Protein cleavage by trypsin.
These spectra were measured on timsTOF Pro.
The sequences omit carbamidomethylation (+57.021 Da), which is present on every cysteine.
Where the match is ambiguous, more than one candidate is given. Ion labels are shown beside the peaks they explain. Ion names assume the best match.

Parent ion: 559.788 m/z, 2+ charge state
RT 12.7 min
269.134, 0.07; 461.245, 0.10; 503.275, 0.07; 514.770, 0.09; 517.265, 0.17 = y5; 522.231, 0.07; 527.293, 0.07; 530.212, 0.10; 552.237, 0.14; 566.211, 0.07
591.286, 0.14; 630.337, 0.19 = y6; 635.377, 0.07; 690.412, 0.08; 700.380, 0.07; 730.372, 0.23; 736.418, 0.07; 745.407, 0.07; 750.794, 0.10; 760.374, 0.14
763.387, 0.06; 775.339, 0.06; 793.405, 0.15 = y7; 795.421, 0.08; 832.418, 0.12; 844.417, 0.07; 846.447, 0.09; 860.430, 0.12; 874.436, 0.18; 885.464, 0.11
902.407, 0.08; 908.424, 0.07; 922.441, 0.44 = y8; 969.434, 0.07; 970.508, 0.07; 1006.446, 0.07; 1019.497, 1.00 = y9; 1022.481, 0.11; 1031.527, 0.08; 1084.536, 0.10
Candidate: VPEYLSPGEK [0.99]
Calculated mass: 1117.5655 Da | Cleavages seen: 5 of 9 | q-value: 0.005 | Specificity: one end was not made by the enzyme